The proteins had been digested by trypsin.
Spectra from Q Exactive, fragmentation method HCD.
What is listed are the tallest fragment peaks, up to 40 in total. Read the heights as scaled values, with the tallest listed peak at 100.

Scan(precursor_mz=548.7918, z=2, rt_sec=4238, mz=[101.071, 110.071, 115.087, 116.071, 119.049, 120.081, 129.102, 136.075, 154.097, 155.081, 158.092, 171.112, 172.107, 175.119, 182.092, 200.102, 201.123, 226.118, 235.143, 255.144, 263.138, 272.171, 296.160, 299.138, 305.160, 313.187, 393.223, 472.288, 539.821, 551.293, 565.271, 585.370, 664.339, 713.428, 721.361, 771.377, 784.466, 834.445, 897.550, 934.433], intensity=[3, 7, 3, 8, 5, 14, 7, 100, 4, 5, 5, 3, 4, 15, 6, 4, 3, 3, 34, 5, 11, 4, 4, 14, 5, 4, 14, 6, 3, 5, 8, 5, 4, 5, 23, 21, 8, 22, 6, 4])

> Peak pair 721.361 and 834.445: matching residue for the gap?
For a gap of 113.084, the match is leucine or isoleucine (L/I), with residue mass 113.084.

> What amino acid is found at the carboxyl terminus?
The residue is arginine (R).

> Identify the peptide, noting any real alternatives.
* YVIGVGDAFR 0.99

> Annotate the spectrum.
175.119 [y1], 393.223 [y3], 565.271 [y5], 664.339 [y6], 721.361 [y7], 834.445 [y8], 263.138 [b2], 158.092 [y1-NH3], 305.160 [y2-NH3], 235.143 [a2], 171.112 [int. IG], 120.081 [imm(F)], 136.075 [imm(Y)]
Probable second peptide in the scan: QALAQISLPR (2+), giving 200.102 [b2], 272.171 [y2], 313.187 [b3], 472.288 [y4], 585.370 [y5], 713.428 [y6], 784.466 [y7], 897.550 [y8]